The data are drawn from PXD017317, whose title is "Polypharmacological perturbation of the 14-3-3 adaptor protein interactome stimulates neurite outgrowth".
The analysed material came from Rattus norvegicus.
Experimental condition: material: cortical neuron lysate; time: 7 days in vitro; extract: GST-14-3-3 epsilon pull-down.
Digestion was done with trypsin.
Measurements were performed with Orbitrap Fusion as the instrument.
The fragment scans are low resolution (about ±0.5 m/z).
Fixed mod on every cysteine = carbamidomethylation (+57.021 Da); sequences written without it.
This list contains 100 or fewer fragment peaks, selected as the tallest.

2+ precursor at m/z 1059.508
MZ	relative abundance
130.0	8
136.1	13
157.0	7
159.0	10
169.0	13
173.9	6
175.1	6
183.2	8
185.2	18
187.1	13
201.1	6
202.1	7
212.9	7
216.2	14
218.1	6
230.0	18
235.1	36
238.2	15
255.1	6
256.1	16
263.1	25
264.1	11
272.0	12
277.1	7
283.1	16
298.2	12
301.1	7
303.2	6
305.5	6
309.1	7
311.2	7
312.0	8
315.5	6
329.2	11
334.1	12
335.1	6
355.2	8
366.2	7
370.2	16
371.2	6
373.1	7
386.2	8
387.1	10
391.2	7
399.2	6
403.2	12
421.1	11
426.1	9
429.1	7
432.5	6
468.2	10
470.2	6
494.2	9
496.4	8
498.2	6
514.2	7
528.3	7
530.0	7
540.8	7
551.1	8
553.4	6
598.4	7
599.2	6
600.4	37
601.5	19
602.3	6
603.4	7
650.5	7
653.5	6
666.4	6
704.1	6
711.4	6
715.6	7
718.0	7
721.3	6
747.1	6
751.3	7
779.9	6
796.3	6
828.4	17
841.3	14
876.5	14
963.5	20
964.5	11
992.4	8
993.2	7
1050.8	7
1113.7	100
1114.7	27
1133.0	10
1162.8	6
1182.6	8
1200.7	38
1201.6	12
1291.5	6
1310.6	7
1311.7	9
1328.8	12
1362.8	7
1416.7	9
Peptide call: DFASPANSQSPSTLDSALGPR
Posterior probability: 99%
PTMs: none; Formula: C89H140N26O34; Monoisotopic mass: 2117.0025 Da; Backbone bonds with an ion: 12 of 20; Source protein: 5-azacytidine induced gene 1 (Predicted), isoform CRA_a (Cep131, A6HLA8); Residues: 135-155; Taxon: Rattus norvegicus; Observed mass: 2117.001 Da
Annotated peaks:
175.1 → y1
235.1 → a2
255.1 → y2-NH3
263.1 → b2
272.0 → y2
311.2 → y3-H2O
329.2 → y3
334.1 → b3
403.2 → b4-H2O
421.1 → b4
496.4 → y5-NH3
600.4 → y6
601.5 → y6 isotope
715.6 → y7
828.4 → y8
1113.7 → y11
1114.7 → y11 isotope
1182.6 → y12-H2O
1200.7 → y12
1201.6 → y12 isotope
1310.6 → y13-H2O
1311.7 → y13-NH3
1328.8 → y13